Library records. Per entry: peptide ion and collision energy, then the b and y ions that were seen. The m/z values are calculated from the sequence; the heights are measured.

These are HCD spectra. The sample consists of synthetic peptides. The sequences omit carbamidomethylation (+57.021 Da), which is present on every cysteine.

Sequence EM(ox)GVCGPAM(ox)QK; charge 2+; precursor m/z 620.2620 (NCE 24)
[
	[147.113, 5.7] [y(1)+]
	[275.171, 10.0] [y(2)+]
	[277.085, 14.3] [b(2)+]
	[334.107, 3.9] [b(3)+]
	[404.178, 12.2] [y(7)++]
	[422.207, 12.1] [y(3)+]
	[433.175, 12.1] [b(4)+]
	[453.712, 2.4] [y(8)++]
	[482.223, 7.3] [y(9)++]
	[493.244, 2.1] [y(4)+]
	[555.741, 4.0] [y(10)++]
	[590.297, 22.8] [y(5)+]
	[593.206, 5.2] [b(5)+]
	[647.318, 72.7] [y(6)+]
	[650.227, 1.8] [b(6)+]
	[807.349, 100.0] [y(7)+]
	[818.317, 1.7] [b(8)+]
	[906.417, 3.9] [y(8)+]
	[963.439, 35.0] [y(9)+]
	[965.353, 2.2] [b(9)+]
	[1093.411, 1.3] [b(10)+]
]

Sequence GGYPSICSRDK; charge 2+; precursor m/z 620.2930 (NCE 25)
[
	[147.113, 15.6] [y(1)+]
	[262.140, 1.0] [y(2)+]
	[278.114, 5.0] [b(3)+]
	[375.166, 2.3] [b(4)+]
	[389.697, 0.6] [y(6)++]
	[418.241, 0.7] [y(3)+]
	[433.213, 1.1] [y(7)++]
	[481.740, 100.0] [y(8)++]
	[505.273, 2.6] [y(4)+]
	[563.271, 11.7] [y(9)++]
	[575.282, 1.9] [b(6)+]
	[591.782, 1.7] [y(10)++]
	[665.304, 8.9] [y(5)+]
	[778.388, 3.9] [y(6)+]
	[865.420, 7.0] [y(7)+]
	[962.472, 21.4] [y(8)+]
	[978.446, 0.7] [b(9)+]
	[1093.473, 1.9] [b(10)+]
]

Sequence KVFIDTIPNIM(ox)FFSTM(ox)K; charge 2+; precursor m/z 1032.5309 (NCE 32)
[
	[147.113, 9.3] [y(1)+]
	[228.171, 19.0] [b(2)+]
	[294.148, 22.1] [y(2)+]
	[375.239, 35.4] [b(3)+]
	[395.196, 15.0] [y(3)+]
	[482.228, 33.1] [y(4)+]
	[488.323, 37.8] [b(4)+]
	[514.792, 2.6] [b(9)++]
	[571.334, 5.0] [b(10)++]
	[603.350, 43.1] [b(5)+]
	[624.294, 5.2] [y(10)++]
	[629.296, 20.9] [y(5)+]
	[644.852, 4.6] [b(11)++]
	[704.398, 37.1] [b(6)+]
	[718.386, 3.7] [b(12)++]
	[776.365, 22.3] [y(6)+]
	[817.482, 88.9] [b(7)+]
	[923.400, 14.2] [y(7)+]
	[1028.578, 6.6] [b(9)+]
	[1036.484, 4.2] [y(8)+]
	[1141.662, 8.6] [b(10)+]
	[1150.527, 5.4] [y(9)+]
	[1247.580, 100.0] [y(10)+]
	[1288.697, 3.8] [b(11)+]
	[1360.664, 8.6] [y(11)+]
	[1435.765, 3.6] [b(12)+]
	[1461.712, 7.8] [y(12)+]
	[1576.739, 13.1] [y(13)+]
	[1582.834, 2.1] [b(13)+]
	[1689.823, 4.7] [y(14)+]
	[1836.891, 3.9] [y(15)+]
]

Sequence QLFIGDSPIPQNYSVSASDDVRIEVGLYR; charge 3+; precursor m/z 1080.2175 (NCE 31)
[
	[175.119, 21.5] [y(1)+]
	[242.150, 21.9] [b(2)+]
	[389.218, 33.0] [b(3)+]
	[552.830, 10.1] [y(9)++]
	[883.458, 10.0] [y(16)++]
	[1022.011, 15.2] [y(18)++]
	[1104.652, 16.5] [y(9)+]
	[1134.566, 100.0] [y(20)++]
	[1219.679, 6.2] [y(10)+]
	[1239.635, 59.3] [y(22)++]
	[1283.151, 39.0] [y(23)++]
	[1369.175, 30.6] [y(25)++]
	[1425.717, 16.6] [y(26)++]
	[1499.251, 8.9] [y(27)++]
	[1532.767, 13.8] [b(28)++]
]

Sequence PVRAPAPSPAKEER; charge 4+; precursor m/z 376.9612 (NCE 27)
[
	[175.119, 18.6] [y(1)+]
	[212.637, 21.5] [b(4)++]
	[261.163, 21.1] [b(5)++]
	[296.682, 67.7] [b(6)++]
	[304.162, 29.8] [y(2)+]
	[305.163, 47.1] [y(8)+++]
	[345.208, 16.4] [b(7)++]
	[365.198, 100.0] [y(6)++]
	[388.724, 56.2] [b(8)++]
	[408.714, 32.9] [y(7)++]
	[424.267, 36.7] [b(4)+]
	[433.204, 65.7] [y(3)+]
	[436.905, 24.7] [y(12)+++]
	[457.241, 77.1] [y(8)++]
	[469.928, 69.4] [y(13)+++]
	[472.769, 6.7] [b(10)++]
	[492.759, 9.8] [y(9)++]
	[541.285, 9.9] [y(10)++]
	[561.299, 39.8] [y(4)+]
	[592.357, 56.3] [b(6)+]
	[632.336, 29.3] [y(5)+]
	[729.389, 53.2] [y(6)+]
	[776.441, 15.6] [b(8)+]
	[816.421, 13.8] [y(7)+]
]

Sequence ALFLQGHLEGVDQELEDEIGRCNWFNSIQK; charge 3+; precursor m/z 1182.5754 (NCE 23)
[
	[147.113, 23.0] [y(1)+]
	[185.128, 23.1] [b(2)+]
	[275.171, 49.3] [y(2)+]
	[332.197, 100.0] [b(3)+]
	[445.281, 40.0] [b(4)+]
	[475.287, 29.1] [y(4)+]
	[573.340, 14.3] [b(5)+]
	[589.330, 28.9] [y(5)+]
	[630.361, 21.9] [b(6)+]
	[736.399, 16.1] [y(6)+]
	[767.420, 60.8] [b(7)+]
	[769.386, 15.1] [b(14)++]
	[826.404, 59.8] [y(13)++]
	[880.504, 56.6] [b(8)+]
	[883.918, 16.3] [y(14)++]
	[922.478, 18.2] [y(7)+]
	[1004.981, 22.3] [y(16)++]
	[1009.547, 65.4] [b(9)+]
	[1012.484, 16.1] [b(18)++]
	[1066.568, 12.3] [b(10)+]
	[1069.502, 12.4] [y(17)++]
	[1133.531, 34.5] [y(18)++]
	[1165.636, 15.5] [b(11)+]
	[1175.587, 18.0] [b(21)++]
	[1191.045, 29.6] [y(19)++]
	[1255.603, 14.9] [b(22)++]
	[1269.090, 60.4] [y(21)++]
	[1280.663, 40.6] [b(12)+]
	[1333.611, 59.1] [y(22)++]
	[1390.153, 55.4] [y(23)++]
	[1405.664, 16.0] [b(24)++]
	[1458.683, 11.0] [y(24)++]
	[1479.198, 22.2] [b(25)++]
	[1487.193, 94.8] [y(25)++]
	[1894.918, 15.3] [b(17)+]
	[1895.870, 13.1] [y(15)+]
]

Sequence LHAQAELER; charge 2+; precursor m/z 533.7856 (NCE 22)
[
	[175.119, 4.9] [y(1)+]
	[251.150, 73.4] [b(2)+]
	[304.162, 1.4] [y(2)+]
	[322.187, 16.6] [b(3)+]
	[417.246, 3.3] [y(3)+]
	[450.246, 5.3] [b(4)+]
	[477.244, 60.9] [y(8)++]
	[521.283, 3.2] [b(5)+]
	[546.288, 3.8] [y(4)+]
	[617.325, 10.2] [y(5)+]
	[650.326, 3.0] [b(6)+]
	[745.384, 20.2] [y(6)+]
	[763.410, 1.3] [b(7)+]
	[816.421, 100.0] [y(7)+]
	[892.452, 2.9] [b(8)+]
	[953.480, 0.7] [y(8)+]
]

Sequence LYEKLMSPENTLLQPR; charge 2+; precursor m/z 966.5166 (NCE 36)
[
	[175.119, 6.2] [y(1)+]
	[272.172, 25.7] [y(2)+]
	[277.155, 31.9] [b(2)+]
	[400.230, 10.3] [y(3)+]
	[406.197, 15.1] [b(3)+]
	[513.314, 8.6] [y(4)+]
	[534.292, 14.1] [b(4)+]
	[534.296, 14.1] [y(9)++]
	[626.398, 7.8] [y(5)+]
	[647.376, 31.5] [b(5)+]
	[727.446, 6.2] [y(6)+]
	[763.922, 4.7] [y(13)++]
	[778.417, 7.8] [b(6)+]
	[841.489, 14.9] [y(7)+]
	[865.449, 2.5] [b(7)+]
	[970.532, 6.0] [y(8)+]
	[1067.584, 100.0] [y(9)+]
	[1154.616, 81.5] [y(10)+]
	[1285.657, 87.5] [y(11)+]
	[1398.741, 38.0] [y(12)+]
]

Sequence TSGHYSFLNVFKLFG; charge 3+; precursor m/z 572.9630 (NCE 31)
[
	[223.108, 25.7] [y(2)+]
	[336.192, 10.1] [y(3)+]
	[355.715, 8.8] [y(6)++]
	[383.167, 20.2] [b(4)+]
	[447.211, 11.7] [b(8)++]
	[464.287, 41.5] [y(4)+]
	[504.233, 10.4] [b(9)++]
	[546.231, 19.2] [b(5)+]
	[611.355, 90.1] [y(5)+]
	[633.263, 28.2] [b(6)+]
	[710.424, 22.2] [y(6)+]
	[747.891, 14.4] [b(13)++]
	[780.331, 100.0] [b(7)+]
	[824.466, 33.8] [y(7)+]
	[893.415, 46.2] [b(8)+]
	[1007.458, 47.9] [b(9)+]
	[1106.526, 10.5] [b(10)+]
	[1253.595, 7.9] [b(11)+]
]

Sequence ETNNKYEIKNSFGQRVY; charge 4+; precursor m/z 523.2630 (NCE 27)
[
	[182.081, 17.1] [y(1)+]
	[231.098, 1.6] [b(2)+]
	[281.150, 1.8] [y(2)+]
	[283.158, 1.8] [y(4)++]
	[311.669, 5.7] [y(5)++]
	[385.203, 1.8] [y(6)++]
	[404.556, 0.5] [y(10)+++]
	[437.251, 14.1] [y(3)+]
	[485.741, 0.5] [y(8)++]
	[501.925, 0.6] [y(12)+++]
	[544.623, 3.7] [y(13)+++]
	[549.788, 8.2] [y(9)++]
	[565.309, 22.0] [y(4)+]
	[582.637, 5.8] [y(14)+++]
	[587.278, 2.5] [b(5)+]
	[603.967, 2.3] [b(15)+++]
	[606.330, 17.3] [y(10)++]
	[620.651, 16.6] [y(15)+++]
	[622.331, 100.0] [y(5)+]
	[636.990, 1.9] [b(16)+++]
	[654.334, 8.0] [y(16)+++]
	[661.323, 2.0] [b(11)++]
	[670.852, 9.3] [y(11)++]
	[752.383, 6.3] [y(12)++]
	[763.368, 1.6] [b(13)++]
	[769.399, 3.1] [y(6)+]
	[816.431, 0.6] [y(13)++]
	[856.431, 2.0] [y(7)+]
	[879.384, 0.7] [b(7)+]
	[970.474, 3.0] [y(8)+]
	[992.468, 0.9] [b(8)+]
]